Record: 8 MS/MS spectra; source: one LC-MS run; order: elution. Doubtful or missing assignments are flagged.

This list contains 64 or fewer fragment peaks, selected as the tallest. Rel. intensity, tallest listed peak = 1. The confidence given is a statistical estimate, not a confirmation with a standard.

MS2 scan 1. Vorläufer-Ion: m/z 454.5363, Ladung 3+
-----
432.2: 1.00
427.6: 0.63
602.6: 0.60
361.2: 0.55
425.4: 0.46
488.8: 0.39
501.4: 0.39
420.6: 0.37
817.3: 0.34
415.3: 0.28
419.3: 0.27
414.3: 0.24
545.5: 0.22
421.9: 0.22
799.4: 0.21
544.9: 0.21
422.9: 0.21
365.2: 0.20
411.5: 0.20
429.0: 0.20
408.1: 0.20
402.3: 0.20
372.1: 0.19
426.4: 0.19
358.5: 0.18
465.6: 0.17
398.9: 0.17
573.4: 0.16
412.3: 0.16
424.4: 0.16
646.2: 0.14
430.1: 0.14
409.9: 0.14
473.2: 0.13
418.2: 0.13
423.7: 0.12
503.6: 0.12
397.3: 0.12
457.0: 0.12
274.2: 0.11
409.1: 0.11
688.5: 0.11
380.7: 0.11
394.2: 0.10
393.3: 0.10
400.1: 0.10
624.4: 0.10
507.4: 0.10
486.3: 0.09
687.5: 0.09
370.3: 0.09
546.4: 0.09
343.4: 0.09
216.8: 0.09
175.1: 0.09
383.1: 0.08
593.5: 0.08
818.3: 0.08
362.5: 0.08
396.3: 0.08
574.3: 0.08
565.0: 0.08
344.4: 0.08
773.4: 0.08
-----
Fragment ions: 175.1 y1, 274.2 y2, 361.2 y3, 432.2 y4, 393.3 y7²⁺, 358.5 b6²⁺, 817.3 b7, 465.6 b8²⁺, 501.4 b9²⁺, 544.9 b10²⁺, 565.0 y10-H2O²⁺, 818.3 b7 isotope
First choice: LTDC[Carbamidomethyl]SDTIASVR with an aluminium ion in place of three protons (+23.958 Da); the site is not settled
Estimated probability: 90%
Source protein: Olfactomedin-like protein 3 (OLFML3, Q25C36)

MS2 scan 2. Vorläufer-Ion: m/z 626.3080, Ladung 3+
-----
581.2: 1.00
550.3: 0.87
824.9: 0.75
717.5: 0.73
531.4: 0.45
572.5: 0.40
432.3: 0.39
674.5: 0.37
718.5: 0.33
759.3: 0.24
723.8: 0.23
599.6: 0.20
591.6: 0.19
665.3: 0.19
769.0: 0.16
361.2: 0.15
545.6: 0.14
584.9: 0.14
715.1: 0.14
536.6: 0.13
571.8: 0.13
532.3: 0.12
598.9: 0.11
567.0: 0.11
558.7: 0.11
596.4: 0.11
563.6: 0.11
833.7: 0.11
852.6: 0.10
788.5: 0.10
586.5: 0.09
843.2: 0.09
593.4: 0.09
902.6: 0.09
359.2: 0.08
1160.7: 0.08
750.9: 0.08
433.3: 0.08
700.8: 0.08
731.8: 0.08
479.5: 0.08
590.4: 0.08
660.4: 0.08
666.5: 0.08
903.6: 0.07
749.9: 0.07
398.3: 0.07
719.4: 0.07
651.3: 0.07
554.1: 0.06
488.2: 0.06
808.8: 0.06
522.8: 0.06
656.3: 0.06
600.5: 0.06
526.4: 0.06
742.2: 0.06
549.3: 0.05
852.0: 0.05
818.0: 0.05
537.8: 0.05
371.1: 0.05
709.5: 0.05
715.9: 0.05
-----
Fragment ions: 361.2 y2, 432.3 y3, 531.4 y4, 717.5 y5, 359.2 y5²⁺, 788.5 y6, 902.6 y7, 554.1 y9²⁺, 769.0 y13²⁺, 488.2 b9²⁺, 545.6 b10²⁺, 1160.7 b11, 581.2 b11²⁺, 723.8 b13²⁺, 759.3 b14²⁺, 852.0 b15²⁺, 749.9 b14-H2O²⁺, 433.3 y3 isotope, 532.3 y4 isotope, 718.5 y5 isotope
First choice: KIVSD[Carbamidomethyl]GNGM[Oxidation]NAWVAWR
Estimated probability: 25%
Runners-up: K[Carbamidomethyl]IVSDGNGM[Oxidation]NAWVAWR, probability 25%; [Carbamidomethyl]-KIVSDGNGM[Oxidation]NAWVAWR, probability 20%; other, probability 30%
The peaks do not settle the modification site.

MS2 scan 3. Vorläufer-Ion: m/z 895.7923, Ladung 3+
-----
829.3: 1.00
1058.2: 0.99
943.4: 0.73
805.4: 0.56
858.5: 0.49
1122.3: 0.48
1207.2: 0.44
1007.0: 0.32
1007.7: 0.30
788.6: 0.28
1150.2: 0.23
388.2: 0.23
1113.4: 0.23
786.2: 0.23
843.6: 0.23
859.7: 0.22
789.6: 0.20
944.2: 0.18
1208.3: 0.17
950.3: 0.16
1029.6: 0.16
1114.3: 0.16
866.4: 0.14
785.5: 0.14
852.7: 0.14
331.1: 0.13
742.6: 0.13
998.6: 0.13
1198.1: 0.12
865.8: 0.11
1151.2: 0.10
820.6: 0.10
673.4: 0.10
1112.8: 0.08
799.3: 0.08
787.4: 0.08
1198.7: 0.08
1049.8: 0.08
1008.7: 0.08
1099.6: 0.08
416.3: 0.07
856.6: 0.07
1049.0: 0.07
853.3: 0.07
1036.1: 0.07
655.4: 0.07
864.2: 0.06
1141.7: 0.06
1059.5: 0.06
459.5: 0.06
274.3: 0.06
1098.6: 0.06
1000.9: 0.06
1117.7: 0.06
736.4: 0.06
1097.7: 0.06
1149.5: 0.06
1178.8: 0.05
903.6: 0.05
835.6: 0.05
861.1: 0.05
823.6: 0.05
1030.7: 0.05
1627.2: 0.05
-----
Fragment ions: 388.2 y3, 788.6 y7, 903.6 y8, 785.5 y14²⁺, 829.3 y15²⁺, 943.4 y17²⁺, 1007.0 y18²⁺, 858.5 y23³⁺, 331.1 b3, 673.4 b6, 1029.6 b9, 1149.5 b21²⁺, 1112.8 y20-H2O²⁺, 655.4 b6-H2O, 1098.6 b10-H2O, 1099.6 b10-NH3, 416.3 a4, 1030.7 b9 isotope
First choice: IC[Carbamidomethyl]GLQTKVESPQGLRDDTALN[Deamidated]NVR
Estimated probability: 50%
Runners-up: IC[Carbamidomethyl]GLQTKVESPQ[Deamidated]GLRDDTALNNVR, probability 15%; other, probability 35%
The peaks do not settle the modification site.

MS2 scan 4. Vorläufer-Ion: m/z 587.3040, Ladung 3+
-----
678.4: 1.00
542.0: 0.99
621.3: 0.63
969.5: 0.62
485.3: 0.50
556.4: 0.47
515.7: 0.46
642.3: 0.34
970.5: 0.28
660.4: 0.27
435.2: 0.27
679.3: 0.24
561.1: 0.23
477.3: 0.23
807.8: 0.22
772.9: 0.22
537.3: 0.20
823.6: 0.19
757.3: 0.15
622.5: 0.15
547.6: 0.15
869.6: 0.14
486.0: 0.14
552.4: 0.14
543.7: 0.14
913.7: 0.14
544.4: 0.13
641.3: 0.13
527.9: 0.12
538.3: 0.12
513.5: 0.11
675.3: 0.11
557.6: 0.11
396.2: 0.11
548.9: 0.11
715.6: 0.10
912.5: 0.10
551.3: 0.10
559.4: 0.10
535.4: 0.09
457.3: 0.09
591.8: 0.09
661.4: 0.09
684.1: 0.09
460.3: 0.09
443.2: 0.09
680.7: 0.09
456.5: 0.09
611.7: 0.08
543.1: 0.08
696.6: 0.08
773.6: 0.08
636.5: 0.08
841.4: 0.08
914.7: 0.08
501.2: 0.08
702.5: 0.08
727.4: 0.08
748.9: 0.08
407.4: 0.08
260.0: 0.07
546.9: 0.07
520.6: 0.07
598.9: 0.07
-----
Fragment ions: 477.3 y4, 621.3 y6, 678.4 y7, 396.2 y8²⁺, 641.3 b5, 841.4 b7, 912.5 b8, 969.5 b9, 485.3 b9²⁺, 542.0 b10²⁺, 598.9 b12²⁺, 642.3 b13²⁺, 757.3 b15²⁺, 807.8 b16²⁺, 660.4 y7-H2O, 460.3 y10²⁺ or y4-NH3, 622.5 y6 isotope, 661.4 y7-H2O isotope, 679.3 y7 isotope, 970.5 b9 isotope
First choice: ALHFD[Carbamidomethyl]SIAGLGGSTQTK
Estimated probability: 30%
Runners-up: ALH[Carbamidomethyl]FDSIAGLGGSTQTK, probability 25%; [Carbamidomethyl]-ALHFDSIAGLGGSTQTK, probability 20%; other, probability 25%
The peaks do not settle the modification site.

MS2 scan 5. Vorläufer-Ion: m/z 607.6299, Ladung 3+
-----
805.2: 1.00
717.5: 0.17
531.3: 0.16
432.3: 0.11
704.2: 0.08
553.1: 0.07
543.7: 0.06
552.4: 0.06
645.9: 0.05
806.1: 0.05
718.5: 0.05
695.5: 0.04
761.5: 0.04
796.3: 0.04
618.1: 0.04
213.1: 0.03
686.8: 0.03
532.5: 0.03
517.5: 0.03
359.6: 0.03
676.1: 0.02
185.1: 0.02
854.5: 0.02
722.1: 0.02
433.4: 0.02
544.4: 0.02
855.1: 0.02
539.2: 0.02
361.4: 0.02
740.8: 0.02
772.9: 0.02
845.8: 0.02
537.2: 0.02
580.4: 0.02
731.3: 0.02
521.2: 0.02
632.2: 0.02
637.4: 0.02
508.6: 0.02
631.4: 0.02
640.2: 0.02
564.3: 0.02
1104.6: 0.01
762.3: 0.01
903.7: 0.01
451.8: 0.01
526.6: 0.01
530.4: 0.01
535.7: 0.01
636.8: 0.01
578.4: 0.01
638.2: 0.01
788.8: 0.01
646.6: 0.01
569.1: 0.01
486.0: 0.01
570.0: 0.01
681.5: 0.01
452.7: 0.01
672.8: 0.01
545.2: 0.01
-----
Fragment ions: none
First choice: no reliable match

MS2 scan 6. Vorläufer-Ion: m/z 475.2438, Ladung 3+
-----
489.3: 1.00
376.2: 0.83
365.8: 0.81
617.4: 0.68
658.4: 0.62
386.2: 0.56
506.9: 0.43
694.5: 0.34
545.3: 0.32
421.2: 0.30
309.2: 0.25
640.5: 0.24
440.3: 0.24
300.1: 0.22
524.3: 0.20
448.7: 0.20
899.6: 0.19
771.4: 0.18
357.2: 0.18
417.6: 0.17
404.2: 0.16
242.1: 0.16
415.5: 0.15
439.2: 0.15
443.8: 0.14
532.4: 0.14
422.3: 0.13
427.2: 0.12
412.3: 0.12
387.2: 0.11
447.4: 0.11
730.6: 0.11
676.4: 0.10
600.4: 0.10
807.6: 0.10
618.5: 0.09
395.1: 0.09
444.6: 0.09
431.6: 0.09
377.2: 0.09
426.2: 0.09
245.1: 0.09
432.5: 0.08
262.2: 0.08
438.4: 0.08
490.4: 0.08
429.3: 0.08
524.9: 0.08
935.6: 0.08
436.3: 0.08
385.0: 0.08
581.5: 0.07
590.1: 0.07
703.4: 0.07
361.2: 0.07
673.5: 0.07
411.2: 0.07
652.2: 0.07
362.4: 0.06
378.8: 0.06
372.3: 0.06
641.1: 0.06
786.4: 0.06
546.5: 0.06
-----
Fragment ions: 262.2 y2, 376.2 y3, 489.3 y4, 617.4 y5, 309.2 y5²⁺, 365.8 y6²⁺, 532.4 y9²⁺, 590.1 y10²⁺, 640.5 y11²⁺, 361.2 b4, 524.3 b5, 694.5 b7, 807.6 b8, 404.2 b8²⁺, 935.6 b9, 524.9 b10²⁺, 600.4 y5-NH3, 676.4 b7-H2O, 377.2 y3 isotope, 490.4 y4 isotope, 618.5 y5 isotope
First choice: GSTDYGILQINSR
Estimated probability: 99%
Calculated mass: 1422.7103 Da; Cleavages seen: 9 of 12; Source protein: Lysozyme C (LYZ, P00698); Residues whose order the peaks leave open: G1-S2, G6-I7, S12-R13

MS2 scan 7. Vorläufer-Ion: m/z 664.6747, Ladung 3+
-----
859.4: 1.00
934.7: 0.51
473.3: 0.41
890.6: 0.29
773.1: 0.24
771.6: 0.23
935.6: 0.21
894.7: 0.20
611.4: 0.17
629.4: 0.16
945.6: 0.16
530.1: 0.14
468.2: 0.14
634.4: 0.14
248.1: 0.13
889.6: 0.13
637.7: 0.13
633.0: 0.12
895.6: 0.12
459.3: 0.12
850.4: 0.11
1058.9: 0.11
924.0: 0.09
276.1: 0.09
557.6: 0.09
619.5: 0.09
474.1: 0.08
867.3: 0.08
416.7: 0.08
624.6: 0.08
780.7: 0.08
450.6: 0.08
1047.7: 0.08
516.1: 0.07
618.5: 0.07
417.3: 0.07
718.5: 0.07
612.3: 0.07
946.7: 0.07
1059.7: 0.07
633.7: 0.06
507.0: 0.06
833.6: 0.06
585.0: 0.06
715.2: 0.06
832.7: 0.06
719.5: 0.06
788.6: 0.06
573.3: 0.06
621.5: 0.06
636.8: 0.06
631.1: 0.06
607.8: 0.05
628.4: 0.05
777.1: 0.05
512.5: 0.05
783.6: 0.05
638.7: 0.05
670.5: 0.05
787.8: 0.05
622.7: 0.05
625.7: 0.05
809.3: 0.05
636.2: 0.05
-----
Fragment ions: 557.6 y4, 771.6 y6, 934.7 y7, 468.2 y7²⁺, 1047.7 y8, 773.1 y12²⁺, 859.4 y14²⁺, 894.7 y15²⁺, 832.7 b7, 945.6 b8, 473.3 b8²⁺, 1058.9 b9, 530.1 b9²⁺, 611.4 b10²⁺, 867.3 b14²⁺, 935.6 y7 isotope, 946.7 b8 isotope, 1059.7 b9 isotope
First choice: [Carbamidomethyl]-FAGDNRNLIYITC[Carbamidomethyl]HLK
Estimated probability: 85%
Runners-up: other, probability 15%
Calculated mass: 1991.0047 Da; Cleavages seen: 9 of 15; Source protein: Zona pellucida sperm-binding protein 3 (ZP3, P79762); Residues whose order the peaks leave open: G3-D4, N5-N7, I11-T12, C13-H14, L15-K16

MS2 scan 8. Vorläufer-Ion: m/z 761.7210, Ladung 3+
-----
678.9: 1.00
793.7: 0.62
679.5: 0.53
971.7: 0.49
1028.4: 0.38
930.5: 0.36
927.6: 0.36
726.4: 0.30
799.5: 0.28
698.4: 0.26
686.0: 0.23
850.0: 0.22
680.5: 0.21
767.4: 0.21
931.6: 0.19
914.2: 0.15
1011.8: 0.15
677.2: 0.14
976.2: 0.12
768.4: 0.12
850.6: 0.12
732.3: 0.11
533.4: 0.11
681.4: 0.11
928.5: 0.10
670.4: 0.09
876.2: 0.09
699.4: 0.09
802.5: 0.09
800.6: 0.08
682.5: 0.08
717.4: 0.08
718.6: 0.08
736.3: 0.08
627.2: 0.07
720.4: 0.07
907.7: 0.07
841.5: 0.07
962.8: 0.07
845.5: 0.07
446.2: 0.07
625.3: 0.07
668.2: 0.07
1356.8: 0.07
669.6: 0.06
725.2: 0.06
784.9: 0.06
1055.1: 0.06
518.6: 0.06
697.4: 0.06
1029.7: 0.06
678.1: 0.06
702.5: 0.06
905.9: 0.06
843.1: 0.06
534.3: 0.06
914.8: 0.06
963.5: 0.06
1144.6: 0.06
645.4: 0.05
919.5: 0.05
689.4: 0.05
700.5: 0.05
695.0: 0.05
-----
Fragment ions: 446.2 y4, 533.4 y5, 767.4 y7, 930.5 y8, 1029.7 y9, 1144.6 y10, 1356.8 y12, 678.9 y12²⁺, 793.7 y14²⁺, 850.0 y15²⁺, 914.2 y16²⁺, 971.7 y17²⁺, 1028.4 y18²⁺, 686.0 y18³⁺, 698.4 b6, 799.5 b7, 927.6 b8, 802.5 b14²⁺, 876.2 b15²⁺, 919.5 b16²⁺, 976.2 b17²⁺, 1011.8 b18²⁺, 1055.1 b19²⁺, 699.4 b6 isotope, 768.4 y7 isotope, 800.6 b7 isotope, 928.5 b8 isotope, 931.6 y8 isotope
First choice: DILDQITKPN[Deamidated]DVYSFSLASR
Estimated probability: 95%
Calculated mass: 2282.1430 Da; Cleavages seen: 17 of 19; Source protein: OVA (OVA, A0A2H4Y7V4); Residues whose order the peaks leave open: D1-I2, P9-N10

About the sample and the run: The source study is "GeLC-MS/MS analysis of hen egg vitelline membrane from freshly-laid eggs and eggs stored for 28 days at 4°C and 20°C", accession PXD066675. Sample species: Gallus gallus. The study asks how the proteome of the hen egg vitelline membrane changes during 28 days of egg storage at 4 °C and at 20 °C. Membranes from freshly laid eggs and from stored eggs were pooled (six pools of four eggs per condition) and analysed by label-free GeLC-MS/MS in technical triplicate. Sample conditions: strain: Lohmann Tradition laying hens; material: egg vitelline membrane; time: 28 days storage; treatment: storage at 20 °C. Proteolysis was carried out with trypsin. The measurements were made on LTQ Orbitrap Velos. Fragment tolerance: 0.5 m/z.